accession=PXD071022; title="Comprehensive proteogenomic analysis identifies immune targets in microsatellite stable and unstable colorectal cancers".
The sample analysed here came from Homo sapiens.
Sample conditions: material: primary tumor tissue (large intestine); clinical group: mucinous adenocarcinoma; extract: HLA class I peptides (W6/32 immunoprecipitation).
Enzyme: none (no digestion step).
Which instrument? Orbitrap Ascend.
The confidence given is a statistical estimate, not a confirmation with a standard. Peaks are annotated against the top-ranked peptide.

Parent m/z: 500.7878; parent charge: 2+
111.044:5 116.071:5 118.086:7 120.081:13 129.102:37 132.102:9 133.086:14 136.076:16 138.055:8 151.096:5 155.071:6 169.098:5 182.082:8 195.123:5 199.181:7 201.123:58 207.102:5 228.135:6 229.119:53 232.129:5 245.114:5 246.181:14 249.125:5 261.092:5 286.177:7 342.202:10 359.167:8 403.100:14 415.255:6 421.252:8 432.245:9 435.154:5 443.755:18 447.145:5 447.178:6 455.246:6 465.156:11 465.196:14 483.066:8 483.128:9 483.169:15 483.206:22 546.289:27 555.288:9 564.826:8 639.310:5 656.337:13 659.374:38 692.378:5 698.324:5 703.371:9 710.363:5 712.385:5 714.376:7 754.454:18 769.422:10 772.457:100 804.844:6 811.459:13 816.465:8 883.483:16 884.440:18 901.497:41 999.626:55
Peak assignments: y6 at 772.46 | a2 at 201.12 | b2 at 229.12 | y7 at 901.50 | y5 at 659.37 | y4 at 546.29 | y6-H2O at 754.45 | y7-H2O at 883.48 | b3 at 342.20 | y1 at 132.10
Interpretation: VELLEREL, likely; or VEILNGEKV, long shot
The fragments do not clearly separate these candidates.
Precursor neutral mass: 999.561 Da